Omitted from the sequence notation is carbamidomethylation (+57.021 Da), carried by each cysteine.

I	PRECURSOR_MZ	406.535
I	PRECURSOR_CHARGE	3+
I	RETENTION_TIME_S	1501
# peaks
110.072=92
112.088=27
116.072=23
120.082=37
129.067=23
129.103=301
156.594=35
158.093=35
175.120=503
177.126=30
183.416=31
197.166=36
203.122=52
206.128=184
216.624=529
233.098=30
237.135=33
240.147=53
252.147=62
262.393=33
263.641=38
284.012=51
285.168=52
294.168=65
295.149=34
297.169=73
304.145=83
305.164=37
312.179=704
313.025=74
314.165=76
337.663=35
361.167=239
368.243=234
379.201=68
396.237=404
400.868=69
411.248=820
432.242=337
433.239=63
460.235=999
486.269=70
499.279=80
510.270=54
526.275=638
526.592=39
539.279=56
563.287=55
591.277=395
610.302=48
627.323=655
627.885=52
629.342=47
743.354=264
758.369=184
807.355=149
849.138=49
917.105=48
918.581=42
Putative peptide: RM(ox)GVMTDVHR
Certainty: firm, 99%
Molecular formula: C48H84N18O15S2
Matched intensity: 75%
Cleavages seen: 8 of 9
Protein: Non-structural maintenance of chromosomes element 1 homolog (NSMCE1, Q8WV22)
Location: 7-16
Observed mass: 1216.583 Da
Order not fixed by the main ion series: R1-M2
Marked peaks: 175.120 y1 | 312.179 y2 | 156.594 y2^2+ | 411.248 y3 | 206.128 y3^2+ | 526.275 y4 | 263.641 y4^2+ | 627.323 y5 | 314.165 y5^2+ | 758.369 y6 | 304.145 b2 | 361.167 b3 | 460.235 b4 | 591.277 b5 | 807.355 b7 | 158.093 y1-NH3 | 294.168 y2-H2O | 295.149 y2-NH3 | 610.302 y5-NH3 | 240.147 b2-CH4SO | 297.169 b3-CH4SO | 396.237 b4-CH4SO | 337.663 b6-H2O^2+ | 743.354 b7-CH4SO | 432.242 a4 | 233.098 int MT | 237.135 int VH | 110.072 H immonium | 112.088 R-NH3 immonium

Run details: The sample was prepared from Homo sapiens. Digestion was done with trypsin. The experiment used HCD for fragmentation.